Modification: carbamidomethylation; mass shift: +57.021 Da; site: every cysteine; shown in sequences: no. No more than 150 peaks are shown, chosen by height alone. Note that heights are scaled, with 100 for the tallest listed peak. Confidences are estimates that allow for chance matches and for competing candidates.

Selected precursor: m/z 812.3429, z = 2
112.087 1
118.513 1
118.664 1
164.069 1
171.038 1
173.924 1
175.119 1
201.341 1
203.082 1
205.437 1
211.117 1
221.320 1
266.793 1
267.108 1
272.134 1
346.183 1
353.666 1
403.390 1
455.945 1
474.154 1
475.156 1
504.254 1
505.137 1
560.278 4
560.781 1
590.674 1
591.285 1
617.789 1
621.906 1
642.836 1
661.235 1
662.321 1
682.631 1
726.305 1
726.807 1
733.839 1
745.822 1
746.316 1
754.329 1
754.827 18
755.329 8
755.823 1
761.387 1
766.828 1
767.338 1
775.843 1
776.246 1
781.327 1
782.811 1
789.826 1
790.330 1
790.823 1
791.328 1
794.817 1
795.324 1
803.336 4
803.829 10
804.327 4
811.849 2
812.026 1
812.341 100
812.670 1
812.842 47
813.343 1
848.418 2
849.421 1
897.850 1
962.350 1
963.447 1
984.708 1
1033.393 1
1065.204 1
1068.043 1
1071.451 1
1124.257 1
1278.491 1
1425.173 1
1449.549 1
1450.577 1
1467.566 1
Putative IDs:
#1 N[+0.9840]GGCDRDSVASGTGNR: firm
Calculated monoisotopic mass: 1622.6703 Da | Mass error: +0.6 ppm | Matched intensity: 92% | Bonds covered: 12 of 15 | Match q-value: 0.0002 | Species: Marchantia polymorpha | Observed mass: 1622.671 Da | Stretches of unproven order: G3-C4, G12-T13, G14-N15
Ion assignments: 812.341 [parent++]; 812.842 [parent++ isotope]; 754.827 [y15++]; 803.829 [parent-NH3++]; 755.329 [y15++ isotope]; 560.278 [y11++]; 803.336 [parent-H2O++]; 804.327 [parent-NH3++ isotope]; 848.418 [y9]; 175.119 [y1]; 560.781 [y11++ isotope]; 746.316 [y15-NH3++]; 963.447 [y10]; 662.321 [y7]; 813.343 [parent++ 2nd isotope]; 591.285 [y6]; 1033.393 [b10]; 504.254 [y5]; 962.350 [b9]; 1449.549 [b15]; 661.235 [b6]; 849.421 [y9 isotope]; 346.183 [y3]; 745.822 [y15-H2O++]; 761.387 [y8]; 272.134 [y2-NH3]; 726.305 [y14++]; 505.137 [b5]; 617.789 [y12++]; 112.087 [immonium R-NH3]; 1278.491 [b13]; 726.807 [y14++ isotope]

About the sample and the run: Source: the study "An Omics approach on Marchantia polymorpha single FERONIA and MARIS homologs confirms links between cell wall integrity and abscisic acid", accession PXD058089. The material is from Marchantia polymorpha. Conditions of this sample: run type: fraction series; material: thallus with rhizoids; pooled conditions: Tak-1, Tak-2, Mpfer-1, Mpmri-1; extract: strong cation exchange fractionation; fraction: SCX fraction 5. Digestion protease: trypsin. The instrument was Q Exactive Plus, and the fragmentation method was HCD.